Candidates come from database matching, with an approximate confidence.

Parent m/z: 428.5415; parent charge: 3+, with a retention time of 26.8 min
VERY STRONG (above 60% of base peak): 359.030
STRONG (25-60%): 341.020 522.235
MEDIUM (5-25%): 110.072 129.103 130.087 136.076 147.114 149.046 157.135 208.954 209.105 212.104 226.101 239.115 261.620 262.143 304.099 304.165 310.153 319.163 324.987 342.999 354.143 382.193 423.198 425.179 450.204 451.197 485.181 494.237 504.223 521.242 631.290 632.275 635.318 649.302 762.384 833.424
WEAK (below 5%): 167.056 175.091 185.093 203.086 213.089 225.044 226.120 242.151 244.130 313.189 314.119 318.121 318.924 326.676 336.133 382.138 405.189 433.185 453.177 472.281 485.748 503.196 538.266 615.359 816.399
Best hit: PDTHAIQAMGDK, probability 99%
Precursor error: +4.0 ppm
Protein: Propionyl-CoA carboxylase alpha chain, mitochondrial (PCCA, P05165)
Protein positions: 166-177
Taxon: Homo sapiens
Ion assignments: 522.235 is b5 | 319.163 is y3 | 632.275 is y6-NH3 | 521.242 is y5 | 451.197 is b4 | 450.204 is y4 | 147.114 is y1 | 129.103 is y1-H2O | 226.101 is b4++ | 110.072 is immonium H | 130.087 is y1-NH3 | 261.620 is b5++ | 833.424 is y8 | 649.302 is y6 | 209.105 is int(HA) | 239.115 is int(TH) | 635.318 is b6 | 423.198 is a4 | 494.237 is a5 | 762.384 is y7 | 425.179 is int(DTHA) | 310.153 is int(THA) | 631.290 is y6-H2O | 262.143 is y2 | 504.223 is b5-H2O | 382.193 is b7++ | 354.143 is int(DTH) | 304.099 is int(MGD) | 433.185 is b4-H2O | 336.133 is int(DTH-H2O) | 213.089 is b2 | 185.093 is a2 | 485.748 is y9++ | 816.399 is b8-H2O | 242.151 is int(IQ) | 203.086 is int(AM) | 313.189 is int(AIQ) | 244.130 is y2-H2O | 175.091 is int(AM-CO)

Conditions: Biological source: Homo sapiens. Which fragmentation method? HCD.